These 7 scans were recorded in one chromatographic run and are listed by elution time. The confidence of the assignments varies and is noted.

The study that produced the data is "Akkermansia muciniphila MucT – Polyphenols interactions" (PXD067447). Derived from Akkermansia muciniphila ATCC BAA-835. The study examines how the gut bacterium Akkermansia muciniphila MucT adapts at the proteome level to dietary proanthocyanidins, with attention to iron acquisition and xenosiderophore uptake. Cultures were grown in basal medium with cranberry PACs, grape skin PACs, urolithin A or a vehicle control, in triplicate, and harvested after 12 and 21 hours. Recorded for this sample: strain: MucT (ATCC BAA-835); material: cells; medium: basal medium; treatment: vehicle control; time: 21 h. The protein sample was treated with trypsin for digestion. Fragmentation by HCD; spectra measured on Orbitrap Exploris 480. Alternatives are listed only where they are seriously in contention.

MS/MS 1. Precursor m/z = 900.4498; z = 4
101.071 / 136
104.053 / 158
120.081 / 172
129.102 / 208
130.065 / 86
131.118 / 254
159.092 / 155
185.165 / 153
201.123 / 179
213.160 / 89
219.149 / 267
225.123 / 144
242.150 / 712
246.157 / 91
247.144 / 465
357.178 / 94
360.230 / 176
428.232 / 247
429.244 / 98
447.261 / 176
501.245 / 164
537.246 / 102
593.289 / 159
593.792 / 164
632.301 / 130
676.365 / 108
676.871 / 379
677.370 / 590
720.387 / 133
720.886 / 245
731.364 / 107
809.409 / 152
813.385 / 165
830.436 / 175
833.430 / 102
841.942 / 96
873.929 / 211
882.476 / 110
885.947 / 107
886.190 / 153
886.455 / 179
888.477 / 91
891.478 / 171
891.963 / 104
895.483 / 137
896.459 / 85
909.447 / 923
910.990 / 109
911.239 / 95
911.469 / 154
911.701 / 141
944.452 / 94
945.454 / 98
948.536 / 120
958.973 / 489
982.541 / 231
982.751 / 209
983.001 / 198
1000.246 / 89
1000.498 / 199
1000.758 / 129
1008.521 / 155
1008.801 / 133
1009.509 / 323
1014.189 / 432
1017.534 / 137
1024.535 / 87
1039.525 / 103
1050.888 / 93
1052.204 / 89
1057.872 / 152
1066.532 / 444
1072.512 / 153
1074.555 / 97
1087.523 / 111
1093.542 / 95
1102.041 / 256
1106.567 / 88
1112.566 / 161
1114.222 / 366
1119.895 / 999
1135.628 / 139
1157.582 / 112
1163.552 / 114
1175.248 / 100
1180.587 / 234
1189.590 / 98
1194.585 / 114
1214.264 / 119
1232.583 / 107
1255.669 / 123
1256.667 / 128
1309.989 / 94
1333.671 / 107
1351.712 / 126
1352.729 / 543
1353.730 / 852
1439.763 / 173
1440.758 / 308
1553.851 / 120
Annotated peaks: 246.157 y2, 830.436 y8, 945.454 y9, 809.409 y15(2+), 873.929 y16(2+), 909.447 y17(2+), 958.973 y18(2+), 1009.509 y19(2+), 1066.532 y20(2+), 1102.041 y21(2+), 1232.583 y23(2+), 1014.189 y28(3+), 1057.872 y29(3+), 1119.895 y30(3+), 242.150 b2, 428.232 b3, 1135.628 b9, 841.942 b14(2+), 891.478 b15(2+), 593.289 y11-17(2+), 1000.498 y19-18(2+), 1093.542 y21-17(2+), 225.123 b2-17, 833.430 b14-17(2+), 983.001 b17-17(2+), 1039.525 b18-18(2+), 101.071 Imm-Q, 104.053 Imm-M, 159.092 Imm-W, 593.792 y11-17(2+) iso1
Interpretation: IQWMPRPIISC[Propionamide]ANTVAENMGIRTDSPLASEAR, 0.35; something unlisted, 0.65

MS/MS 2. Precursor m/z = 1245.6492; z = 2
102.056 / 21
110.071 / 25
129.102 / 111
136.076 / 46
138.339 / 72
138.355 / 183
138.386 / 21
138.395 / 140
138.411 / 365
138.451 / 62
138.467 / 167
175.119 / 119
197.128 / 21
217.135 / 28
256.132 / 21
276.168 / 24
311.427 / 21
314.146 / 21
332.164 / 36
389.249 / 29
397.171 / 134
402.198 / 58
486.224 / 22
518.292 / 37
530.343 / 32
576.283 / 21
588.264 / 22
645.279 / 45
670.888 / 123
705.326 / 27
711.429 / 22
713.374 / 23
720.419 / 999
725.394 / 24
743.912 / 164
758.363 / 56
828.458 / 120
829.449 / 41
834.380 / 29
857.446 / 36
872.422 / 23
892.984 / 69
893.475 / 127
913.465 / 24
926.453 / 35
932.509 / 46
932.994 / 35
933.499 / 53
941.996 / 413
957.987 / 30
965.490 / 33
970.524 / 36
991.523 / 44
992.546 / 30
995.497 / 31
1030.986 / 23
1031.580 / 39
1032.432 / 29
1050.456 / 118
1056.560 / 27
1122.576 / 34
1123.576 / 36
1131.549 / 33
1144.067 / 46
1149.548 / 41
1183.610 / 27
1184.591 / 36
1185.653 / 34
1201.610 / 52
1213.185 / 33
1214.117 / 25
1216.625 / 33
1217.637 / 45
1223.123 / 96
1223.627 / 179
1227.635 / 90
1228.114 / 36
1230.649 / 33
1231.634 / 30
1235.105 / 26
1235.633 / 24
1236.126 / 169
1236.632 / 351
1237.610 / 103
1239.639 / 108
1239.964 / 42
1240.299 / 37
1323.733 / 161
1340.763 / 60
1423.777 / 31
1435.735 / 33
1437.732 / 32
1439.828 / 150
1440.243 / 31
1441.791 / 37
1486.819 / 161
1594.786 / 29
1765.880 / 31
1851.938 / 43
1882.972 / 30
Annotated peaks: 175.119 y1, 276.168 y2, 389.249 y3, 518.292 y4, 1340.763 y12, 670.888 y12(2+), 1439.828 y13, 720.419 y13(2+), 828.458 y15(2+), 892.984 y16(2+), 332.164 b3, 576.283 b5, 705.326 b6, 834.380 b7, 1050.456 b9, 1056.560 y9-17, 1323.733 y12-17, 1032.432 b9-18, 217.135 a2, 1236.126 p-18(2+), 1236.632 p-17(2+), 102.056 Imm-E
Interpretation: MLSMLEETDVPGLGTQLRELTR isolated at M+1, 0.90
Share of listed intensity explained: 37% | Taxon: Akkermansia muciniphila | Residues the ladder does not order: M1-S3, M4-L5, T8-D9, P11-R18

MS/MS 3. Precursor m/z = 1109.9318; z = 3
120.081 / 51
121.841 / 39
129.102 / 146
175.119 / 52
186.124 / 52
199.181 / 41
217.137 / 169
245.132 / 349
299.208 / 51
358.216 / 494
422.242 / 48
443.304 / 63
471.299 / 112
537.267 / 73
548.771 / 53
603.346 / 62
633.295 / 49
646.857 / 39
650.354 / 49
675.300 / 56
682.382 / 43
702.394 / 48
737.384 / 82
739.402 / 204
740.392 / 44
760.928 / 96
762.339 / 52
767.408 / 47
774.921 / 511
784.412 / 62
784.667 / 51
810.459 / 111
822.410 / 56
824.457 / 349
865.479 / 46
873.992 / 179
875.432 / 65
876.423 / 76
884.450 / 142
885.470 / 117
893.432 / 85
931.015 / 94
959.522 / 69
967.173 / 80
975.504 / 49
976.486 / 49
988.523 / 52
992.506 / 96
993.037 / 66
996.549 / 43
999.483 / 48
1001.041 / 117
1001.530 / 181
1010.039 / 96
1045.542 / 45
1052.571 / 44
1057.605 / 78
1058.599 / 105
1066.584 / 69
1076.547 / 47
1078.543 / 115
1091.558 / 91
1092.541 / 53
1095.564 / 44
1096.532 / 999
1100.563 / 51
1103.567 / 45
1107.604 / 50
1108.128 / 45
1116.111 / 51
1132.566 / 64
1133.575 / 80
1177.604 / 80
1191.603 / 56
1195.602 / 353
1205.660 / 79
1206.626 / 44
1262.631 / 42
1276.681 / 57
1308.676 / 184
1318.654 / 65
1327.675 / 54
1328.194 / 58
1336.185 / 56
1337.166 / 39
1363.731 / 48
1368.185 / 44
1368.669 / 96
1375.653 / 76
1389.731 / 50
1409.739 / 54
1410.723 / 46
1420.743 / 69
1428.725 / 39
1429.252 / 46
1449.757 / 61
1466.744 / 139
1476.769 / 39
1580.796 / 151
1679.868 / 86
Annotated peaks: 422.242 y3, 537.267 y4, 650.354 y5, 737.384 y6, 884.450 y7, 999.483 y8, 1096.532 y9, 548.771 y9(2+), 1195.602 y10, 1308.676 y11, 1409.739 y12, 1466.744 y13, 1580.796 y14, 1679.868 y15, 1336.185 y25(2+), 1428.725 y27(2+), 245.132 b2, 358.216 b3, 471.299 b4, 1058.599 b10, 603.346 b11(2+), 646.857 b12(2+), 682.382 b13(2+), 739.402 b14(2+), 774.921 b15(2+), 824.457 b16(2+), 873.992 b17(2+), 931.015 b18(2+), 959.522 b19(2+), 1010.039 b20(2+), 1066.584 b21(2+), 1116.111 b22(2+), 129.102 y1-18, 1177.604 y10-18, 1327.675 y25-17(2+), 1476.769 y28-17(2+), 865.479 b17-17(2+), 1001.041 b20-18(2+), 1001.530 b20-17(2+), 1107.604 b22-17(2+), 217.137 a2, 443.304 a4, 186.124 GK internal, 299.208 IGK internal, 675.300 PDFSLD internal, 120.081 Imm-F
Interpretation: MLLIGKPAPHFSANAVVNGTIVPDFSLDQFK isolated at M+1, 0.99
Share of listed intensity explained: 66% | Taxon: Akkermansia muciniphila | Residues the ladder does not order: M1-L2, G5-K6, P7-H10, Q29-K31

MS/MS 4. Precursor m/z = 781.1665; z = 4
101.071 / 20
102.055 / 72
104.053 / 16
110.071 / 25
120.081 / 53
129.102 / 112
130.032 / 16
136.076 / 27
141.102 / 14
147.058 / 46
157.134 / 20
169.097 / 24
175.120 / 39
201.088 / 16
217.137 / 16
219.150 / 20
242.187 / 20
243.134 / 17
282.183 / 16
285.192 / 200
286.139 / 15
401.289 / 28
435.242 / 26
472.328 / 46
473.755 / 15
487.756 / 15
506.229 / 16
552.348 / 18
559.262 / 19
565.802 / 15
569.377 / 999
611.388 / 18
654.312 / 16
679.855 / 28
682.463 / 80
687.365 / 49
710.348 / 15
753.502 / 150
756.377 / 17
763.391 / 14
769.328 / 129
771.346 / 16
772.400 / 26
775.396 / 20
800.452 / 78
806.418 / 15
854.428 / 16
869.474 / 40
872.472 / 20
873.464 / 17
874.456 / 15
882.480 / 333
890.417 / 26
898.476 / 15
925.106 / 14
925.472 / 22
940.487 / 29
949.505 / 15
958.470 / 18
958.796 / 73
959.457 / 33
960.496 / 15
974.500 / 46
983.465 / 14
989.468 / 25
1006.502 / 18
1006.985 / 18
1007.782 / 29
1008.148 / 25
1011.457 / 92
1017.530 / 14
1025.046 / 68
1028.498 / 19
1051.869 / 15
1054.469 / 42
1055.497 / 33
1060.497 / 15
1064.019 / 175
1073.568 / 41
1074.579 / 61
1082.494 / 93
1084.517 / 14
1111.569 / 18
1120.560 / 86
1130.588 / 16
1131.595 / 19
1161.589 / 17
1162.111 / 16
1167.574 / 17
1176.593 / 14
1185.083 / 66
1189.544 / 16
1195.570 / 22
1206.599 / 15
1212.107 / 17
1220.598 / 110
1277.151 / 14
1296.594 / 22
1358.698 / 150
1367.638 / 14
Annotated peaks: 175.120 y1, 401.289 y3, 472.328 y4, 569.377 y5, 285.192 y5(2+), 682.463 y6, 753.502 y7, 882.480 y16(2+), 1025.046 y19(2+), 1074.579 y20(2+), 1161.589 y21(2+), 242.187 b2, 687.365 b7, 800.452 b8, 974.500 b9, 487.756 b9(2+), 1073.568 b10, 1130.588 b11, 565.802 b11(2+), 1358.698 b13, 679.855 b13(2+), 1006.502 b19(2+), 1064.019 b20(2+), 1120.560 b21(2+), 1185.083 b22(2+), 1220.598 b23(2+), 1277.151 b24(2+), 552.348 y5-17, 873.464 y16-18(2+), 874.456 b17-18(2+), 940.487 b18-17(2+), 1055.497 b20-17(2+), 141.102 PA-28 internal, 169.097 PA internal, 201.088 EA internal, 243.134 LE internal, 282.183 AIP internal, 286.139 GLD internal, 102.055 Imm-E, 104.053 Imm-M, 1131.595 b11 iso1
Interpretation: IKETGSALC[Propionamide]VGLDPRPGMDDLEAIPALLR, 0.90
Error: +1.8 ppm | Share of listed intensity explained: 67% | Taxon: Akkermansia muciniphila | Residues the ladder does not order: I1-K2, E3-A7, L12-D13, P14-D19

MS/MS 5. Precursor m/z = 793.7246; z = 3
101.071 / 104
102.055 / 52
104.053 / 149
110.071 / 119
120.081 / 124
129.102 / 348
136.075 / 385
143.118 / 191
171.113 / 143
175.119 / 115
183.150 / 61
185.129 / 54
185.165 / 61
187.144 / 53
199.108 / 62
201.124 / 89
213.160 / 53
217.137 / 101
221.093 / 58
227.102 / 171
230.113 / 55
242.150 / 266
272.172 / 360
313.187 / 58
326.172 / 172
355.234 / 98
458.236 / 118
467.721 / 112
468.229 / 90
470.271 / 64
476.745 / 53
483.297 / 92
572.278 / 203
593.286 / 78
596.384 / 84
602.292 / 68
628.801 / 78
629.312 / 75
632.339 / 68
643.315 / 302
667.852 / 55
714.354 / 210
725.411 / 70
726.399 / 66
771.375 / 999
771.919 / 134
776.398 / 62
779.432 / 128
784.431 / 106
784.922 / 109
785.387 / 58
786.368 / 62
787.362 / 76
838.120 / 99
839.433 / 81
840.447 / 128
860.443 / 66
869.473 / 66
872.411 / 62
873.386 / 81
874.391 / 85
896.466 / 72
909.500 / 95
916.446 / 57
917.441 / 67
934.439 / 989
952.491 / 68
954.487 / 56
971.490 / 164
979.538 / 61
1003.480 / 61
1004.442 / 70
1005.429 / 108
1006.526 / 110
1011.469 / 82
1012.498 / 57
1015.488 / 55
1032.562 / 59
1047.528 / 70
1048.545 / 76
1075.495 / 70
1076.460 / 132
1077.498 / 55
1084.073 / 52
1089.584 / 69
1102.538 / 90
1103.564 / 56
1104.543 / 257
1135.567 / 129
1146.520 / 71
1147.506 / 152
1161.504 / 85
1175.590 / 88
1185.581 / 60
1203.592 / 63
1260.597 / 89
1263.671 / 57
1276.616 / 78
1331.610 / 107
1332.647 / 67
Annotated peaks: 175.119 y1, 272.172 y2, 458.236 y4, 572.278 y5, 643.315 y6, 714.354 y7, 771.375 y8, 934.439 y9, 467.721 y9(2+), 1047.528 y10, 1104.543 y11, 1175.590 y12, 1276.616 y13, 171.113 b2, 242.150 b3, 355.234 b4, 483.297 b5, 596.384 b6, 840.447 b8, 971.490 b9, 1102.538 b10, 143.118 a2, 185.129 AL internal, 199.108 EP-28 internal, 221.093 YG internal, 227.102 EP internal, 230.113 TAG internal, 313.187 ALQ internal, 101.071 Imm-Q, 102.055 Imm-E, 104.053 Imm-M, 136.075 Imm-Y
Interpretation: AVALQIEDMMTAGIYGAANGEPR isolated at M+1, 0.99
Share of listed intensity explained: 53% | Taxon: Akkermansia muciniphila | Residues the ladder does not order: A1-V2, E7-D8, G20-E21

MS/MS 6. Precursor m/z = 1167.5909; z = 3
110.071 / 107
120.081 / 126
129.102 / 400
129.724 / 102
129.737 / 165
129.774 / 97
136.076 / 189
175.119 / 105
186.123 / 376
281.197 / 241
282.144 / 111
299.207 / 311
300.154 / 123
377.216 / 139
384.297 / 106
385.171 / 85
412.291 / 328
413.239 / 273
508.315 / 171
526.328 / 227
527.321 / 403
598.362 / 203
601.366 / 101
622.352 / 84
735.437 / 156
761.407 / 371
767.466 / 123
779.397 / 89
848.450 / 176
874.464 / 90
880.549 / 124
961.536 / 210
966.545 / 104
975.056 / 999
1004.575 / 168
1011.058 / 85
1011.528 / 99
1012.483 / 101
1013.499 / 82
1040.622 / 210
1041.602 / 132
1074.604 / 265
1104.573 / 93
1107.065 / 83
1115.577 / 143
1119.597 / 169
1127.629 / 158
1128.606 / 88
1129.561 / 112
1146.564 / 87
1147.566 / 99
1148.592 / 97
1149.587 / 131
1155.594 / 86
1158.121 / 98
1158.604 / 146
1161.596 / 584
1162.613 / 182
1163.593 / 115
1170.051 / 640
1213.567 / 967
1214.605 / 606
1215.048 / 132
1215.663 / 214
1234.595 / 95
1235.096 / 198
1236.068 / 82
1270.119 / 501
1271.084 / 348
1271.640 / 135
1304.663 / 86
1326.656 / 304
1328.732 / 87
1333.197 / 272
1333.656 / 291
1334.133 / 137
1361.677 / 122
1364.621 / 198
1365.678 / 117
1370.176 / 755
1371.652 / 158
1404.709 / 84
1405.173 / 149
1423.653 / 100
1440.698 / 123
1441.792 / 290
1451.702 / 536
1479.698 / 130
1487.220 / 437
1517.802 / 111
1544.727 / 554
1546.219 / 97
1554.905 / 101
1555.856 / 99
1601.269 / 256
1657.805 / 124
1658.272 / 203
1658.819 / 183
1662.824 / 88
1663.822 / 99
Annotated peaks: 175.119 y1, 377.216 y3, 874.464 y8, 1104.573 y10, 1364.621 y12, 1479.698 y13, 1170.051 y20(2+), 1213.567 y21(2+), 1270.119 y22(2+), 1326.656 y23(2+), 1451.702 y25(2+), 1487.220 y26(2+), 1544.727 y27(2+), 1601.269 y28(2+), 1657.805 y29(2+), 186.123 b2, 299.207 b3, 412.291 b4, 527.321 b5, 598.362 b6, 761.407 b7, 848.450 b8, 961.536 b9, 1074.604 b10, 1011.058 b18(2+), 1370.176 b24(2+), 281.197 b3-18, 1361.677 b24-17(2+), 384.297 a4, 1161.596 p-17(3+), 300.154 LDA internal, 413.239 LLDA internal, 136.076 Imm-Y
Interpretation: GKLLDAYSLLSPYSQRLDDMEETLQNAATTR isolated at M+1, 0.99
Share of listed intensity explained: 49% | Taxon: Akkermansia muciniphila | Residues the ladder does not order: G1-K2, P12-D18, M20-E21, E22-T23, Q25-A28

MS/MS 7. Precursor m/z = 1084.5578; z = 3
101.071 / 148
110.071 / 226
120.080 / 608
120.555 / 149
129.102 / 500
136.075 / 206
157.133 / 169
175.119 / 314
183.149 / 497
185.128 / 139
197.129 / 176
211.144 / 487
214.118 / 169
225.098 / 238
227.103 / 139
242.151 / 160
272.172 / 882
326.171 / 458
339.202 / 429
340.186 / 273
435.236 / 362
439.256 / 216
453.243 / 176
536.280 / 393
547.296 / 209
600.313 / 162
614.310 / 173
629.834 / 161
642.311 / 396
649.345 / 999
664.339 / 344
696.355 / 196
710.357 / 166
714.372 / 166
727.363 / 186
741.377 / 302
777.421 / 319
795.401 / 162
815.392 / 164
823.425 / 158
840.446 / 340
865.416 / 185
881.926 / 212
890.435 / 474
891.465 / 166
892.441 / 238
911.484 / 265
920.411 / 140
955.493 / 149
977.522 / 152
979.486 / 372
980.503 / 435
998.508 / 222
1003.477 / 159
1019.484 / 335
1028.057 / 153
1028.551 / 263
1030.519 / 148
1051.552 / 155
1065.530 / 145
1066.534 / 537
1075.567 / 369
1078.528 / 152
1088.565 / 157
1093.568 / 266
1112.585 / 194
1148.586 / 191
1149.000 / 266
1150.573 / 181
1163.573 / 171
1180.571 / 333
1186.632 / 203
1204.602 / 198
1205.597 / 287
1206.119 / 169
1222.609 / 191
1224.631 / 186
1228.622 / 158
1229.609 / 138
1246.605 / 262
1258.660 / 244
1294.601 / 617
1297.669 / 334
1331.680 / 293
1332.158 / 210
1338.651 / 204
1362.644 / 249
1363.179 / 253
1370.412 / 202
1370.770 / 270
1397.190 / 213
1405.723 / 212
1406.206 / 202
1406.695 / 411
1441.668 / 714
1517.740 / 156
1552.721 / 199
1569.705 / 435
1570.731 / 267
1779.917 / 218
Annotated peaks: 175.119 y1, 272.172 y2, 435.236 y3, 536.280 y4, 664.339 y5, 777.421 y6, 892.441 y7, 979.486 y8, 1066.534 y9, 1180.571 y10, 1294.601 y11, 1441.668 y12, 1569.705 y13, 890.435 y15(2+), 1206.119 y21(2+), 185.128 b2, 242.151 b3, 642.311 b7, 741.377 b8, 840.446 b9, 911.484 b10, 998.508 b11, 1258.660 b13, 1552.721 y13-17, 881.926 y15-17(2+), 980.503 b11-18, 1093.568 b12-18, 157.133 a2, 614.310 a7, 1078.528 p-17(3+), 183.149 PI-28 internal, 211.144 PI internal, 214.118 VN internal, 339.202 PIQ internal, 453.243 NPIQ internal, 600.313 PIQFN internal, 101.071 Imm-Q, 120.080 Imm-F, 136.075 Imm-Y
Interpretation: LAGEDGVVVASIFVNPIQFNNSSDLQTYPR isolated at M+1, 0.95
Share of listed intensity explained: 48% | Taxon: Akkermansia muciniphila | Residues the ladder does not order: L1-A2, E4-V7, I12-F13, V14-N15, P16-I17